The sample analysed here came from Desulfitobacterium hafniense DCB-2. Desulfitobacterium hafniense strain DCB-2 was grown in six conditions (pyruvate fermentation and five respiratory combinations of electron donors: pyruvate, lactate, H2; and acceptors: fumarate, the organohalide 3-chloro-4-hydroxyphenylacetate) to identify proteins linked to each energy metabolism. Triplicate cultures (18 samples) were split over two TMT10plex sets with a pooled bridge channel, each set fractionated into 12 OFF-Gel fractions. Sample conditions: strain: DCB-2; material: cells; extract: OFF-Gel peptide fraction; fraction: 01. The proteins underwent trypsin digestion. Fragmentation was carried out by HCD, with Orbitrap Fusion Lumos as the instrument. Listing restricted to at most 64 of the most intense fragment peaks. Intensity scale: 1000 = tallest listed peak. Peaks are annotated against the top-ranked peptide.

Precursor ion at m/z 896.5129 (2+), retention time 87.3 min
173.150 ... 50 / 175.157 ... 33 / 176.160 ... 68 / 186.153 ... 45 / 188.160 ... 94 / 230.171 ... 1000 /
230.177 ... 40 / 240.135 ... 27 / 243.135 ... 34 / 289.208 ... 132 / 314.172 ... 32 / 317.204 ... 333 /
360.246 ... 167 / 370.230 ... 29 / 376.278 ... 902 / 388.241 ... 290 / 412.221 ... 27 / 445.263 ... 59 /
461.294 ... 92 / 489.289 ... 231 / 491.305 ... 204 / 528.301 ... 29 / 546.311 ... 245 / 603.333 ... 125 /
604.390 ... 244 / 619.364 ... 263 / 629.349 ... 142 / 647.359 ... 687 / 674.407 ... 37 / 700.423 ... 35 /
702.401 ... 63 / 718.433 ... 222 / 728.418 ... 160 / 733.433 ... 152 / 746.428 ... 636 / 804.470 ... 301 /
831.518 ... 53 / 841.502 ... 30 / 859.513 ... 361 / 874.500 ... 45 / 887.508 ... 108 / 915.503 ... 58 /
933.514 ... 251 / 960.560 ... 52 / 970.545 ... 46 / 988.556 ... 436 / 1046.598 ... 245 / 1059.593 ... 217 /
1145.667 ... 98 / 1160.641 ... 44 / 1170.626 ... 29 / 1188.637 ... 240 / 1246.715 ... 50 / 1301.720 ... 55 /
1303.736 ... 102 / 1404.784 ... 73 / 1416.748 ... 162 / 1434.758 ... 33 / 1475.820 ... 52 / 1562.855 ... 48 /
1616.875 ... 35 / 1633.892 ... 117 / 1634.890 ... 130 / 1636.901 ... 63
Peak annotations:
y1 +K(tmt) 376.28
y2 +D 491.31
y3 +L 604.39
y4 +E 733.43
y5 +A 804.47
y6 +E 933.51
y7 +I 1046.60
y8 +V 1145.67
y9 +T 1246.72
y10 +G 1303.74
y11 +T 1404.78
y12 +A 1475.82
b1 +(tmt)-S 317.20
b2 +A 388.24
b3 +T 489.29
b4 +G 546.31
b5 +T 647.36
b6 +V 746.43
b7 +I 859.51
b8 +E 988.56
b9 +A 1059.59
b10 +E 1188.64
b11 +L 1301.72
b12 +D 1416.75
y6-H2O 915.50
b2-H2O 370.23
b4-H2O 528.30
b5-H2O 629.35
b6-H2O 728.42
b7-H2O 841.50
b8-H2O 970.55
b10-H2O 1170.63
a1 289.21
a2 360.25
a3 461.29
a5 619.36
a6 718.43
a7 831.52
a8 960.56
a10 1160.64
parent-H2O^2 887.51
internal IE 243.14
internal IEA 314.17
tag ion 230.17
Proposed peptide: (tmt)-SATGTVIEAELDK(tmt) 0.99
PTMs: a TMT 6/10/11-plex tag on the N-terminus and a TMT 6/10/11-plex tag on K13 | Elemental formula: C72[13C]8H136N16[15N]2O27 | Calculated mass: 1791.0031 Da | Error: +4.5 ppm | Explained intensity: 89% | Cleavages seen: 12 of 12 | Protein match: Translation initiation factor IF-2 (infB, Q24UI6) | Species: Desulfitobacterium hafniense | Measured neutral mass: 1791.011 Da | Residues the ladder does not order: none